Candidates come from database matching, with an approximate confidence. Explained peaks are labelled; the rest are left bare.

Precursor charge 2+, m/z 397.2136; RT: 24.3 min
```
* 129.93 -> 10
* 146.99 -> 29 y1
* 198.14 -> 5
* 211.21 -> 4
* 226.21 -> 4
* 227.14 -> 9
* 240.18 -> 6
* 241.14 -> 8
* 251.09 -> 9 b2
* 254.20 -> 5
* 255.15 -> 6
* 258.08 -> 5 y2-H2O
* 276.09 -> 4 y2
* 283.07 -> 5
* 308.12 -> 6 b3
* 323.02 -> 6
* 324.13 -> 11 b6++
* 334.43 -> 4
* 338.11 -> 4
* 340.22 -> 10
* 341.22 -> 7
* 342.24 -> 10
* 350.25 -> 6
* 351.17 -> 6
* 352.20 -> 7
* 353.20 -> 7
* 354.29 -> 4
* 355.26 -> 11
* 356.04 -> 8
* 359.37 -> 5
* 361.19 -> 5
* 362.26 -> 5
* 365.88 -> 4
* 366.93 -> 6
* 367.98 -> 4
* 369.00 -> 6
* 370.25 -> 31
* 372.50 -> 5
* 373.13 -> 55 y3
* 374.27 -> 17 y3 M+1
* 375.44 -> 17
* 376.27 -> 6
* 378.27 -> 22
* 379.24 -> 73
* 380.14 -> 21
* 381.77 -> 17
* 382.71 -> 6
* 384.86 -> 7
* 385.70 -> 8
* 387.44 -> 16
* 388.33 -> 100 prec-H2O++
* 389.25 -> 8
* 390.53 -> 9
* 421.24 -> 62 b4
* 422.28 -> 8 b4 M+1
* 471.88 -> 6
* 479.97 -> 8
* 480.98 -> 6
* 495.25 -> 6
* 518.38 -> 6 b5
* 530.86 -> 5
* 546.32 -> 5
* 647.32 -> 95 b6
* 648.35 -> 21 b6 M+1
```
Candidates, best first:
1) LHGLPEQ - almost certain, 98%
Chemical formula: C35H56N10O11 | Calculated monoisotopic mass: 792.4130 Da | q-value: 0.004 | Protein: DNA topoisomerase 2-beta (TOP2B, Q02880) | Cleavage: one end was not made by the enzyme | Order taken from the database: L1-H2

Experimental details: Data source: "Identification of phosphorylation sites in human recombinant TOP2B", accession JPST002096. organism=Homo sapiens. Sample details: strain: HEK293 (protein source); material: recombinant deubiquitinated TOP2B protein, gel band; method: nano C18 LC-MS/MS, LTQ-Orbitrap Velos Pro, CID top-10. Digest: trypsin. Ion dissociation was performed by CID. Fragment masses are of low resolution, good to about 0.5 m/z.